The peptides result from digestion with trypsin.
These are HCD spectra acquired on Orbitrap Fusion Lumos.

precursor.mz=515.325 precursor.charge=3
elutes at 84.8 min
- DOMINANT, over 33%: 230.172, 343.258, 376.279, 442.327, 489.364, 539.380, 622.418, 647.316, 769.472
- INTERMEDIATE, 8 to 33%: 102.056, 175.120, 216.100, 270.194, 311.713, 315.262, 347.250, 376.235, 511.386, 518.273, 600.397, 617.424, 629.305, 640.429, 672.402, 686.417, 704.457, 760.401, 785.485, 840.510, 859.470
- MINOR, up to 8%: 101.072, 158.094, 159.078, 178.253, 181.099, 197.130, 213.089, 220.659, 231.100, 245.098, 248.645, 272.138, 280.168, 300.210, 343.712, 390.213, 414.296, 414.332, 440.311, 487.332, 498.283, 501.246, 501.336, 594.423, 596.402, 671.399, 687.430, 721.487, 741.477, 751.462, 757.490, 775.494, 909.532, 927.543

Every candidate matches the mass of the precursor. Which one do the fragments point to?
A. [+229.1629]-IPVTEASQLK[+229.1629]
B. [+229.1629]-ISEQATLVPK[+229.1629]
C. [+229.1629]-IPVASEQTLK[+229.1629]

Best fit: A

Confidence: 0.99
Assignments:
| m/z | ion |
|---|---|
| 101.072 | Q immonium |
| 102.056 | E immonium |
| 159.078 | int(AS) |
| 197.130 | int(PV) |
| 213.089 | int(TE-H2O) |
| 216.100 | int(SQ) |
| 230.172 | whole tag |
| 231.100 | int(TE) |
| 315.262 | a1 |
| 343.258 | b1 |
| 376.279 | y1 |
| 440.311 | b2 |
| 489.364 | y2 |
| 511.386 | a3 |
| 539.380 | b3 |
| 600.397 | y3-NH3 |
| 617.424 | y3 |
| 622.418 | b4-H2O |
| 640.429 | b4 |
| 687.430 | y4-NH3 |
| 704.457 | y4 |
| 741.477 | a5 |
| 751.462 | b5-H2O |
| 757.490 | y5-H2O |
| 769.472 | b5 |
| 775.494 | y5 |
| 840.510 | b6 |
| 909.532 | b7-H2O |
| 927.543 | b7 |